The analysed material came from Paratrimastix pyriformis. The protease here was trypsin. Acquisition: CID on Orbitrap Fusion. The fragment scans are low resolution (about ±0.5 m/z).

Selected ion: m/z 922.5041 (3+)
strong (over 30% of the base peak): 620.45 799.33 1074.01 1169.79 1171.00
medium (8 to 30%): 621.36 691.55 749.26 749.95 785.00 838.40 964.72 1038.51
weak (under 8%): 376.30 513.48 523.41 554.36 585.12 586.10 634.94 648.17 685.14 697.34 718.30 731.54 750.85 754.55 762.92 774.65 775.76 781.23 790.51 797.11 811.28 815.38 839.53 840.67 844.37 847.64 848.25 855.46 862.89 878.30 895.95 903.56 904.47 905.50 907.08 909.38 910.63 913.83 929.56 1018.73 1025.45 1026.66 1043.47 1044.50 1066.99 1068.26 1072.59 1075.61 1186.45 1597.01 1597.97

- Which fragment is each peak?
  y_1 376.30
y_2 523.41
y_3 620.45
y_3 isotope 621.36
b_10 2+ 685.14
y_4 691.55
b_11 2+ 749.26
b_12 2+ 799.33
y_5 or b_13-H2O 2+ 838.40
b_13 2+ 847.64
b_5 855.46
y_14-H2O 2+ 903.56
b_15 2+ 964.72
b_16 2+ 1038.51
b_7 1043.47
b_7 isotope 1044.50
y_17 2+ or b_17 2+ 1074.01
y_8 1169.79
b_12 1597.01

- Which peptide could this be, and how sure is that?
  [TMT6plex]-FELVHSTPVEEVPYAFAPFK[TMT6plex]
Chance of being right: 99%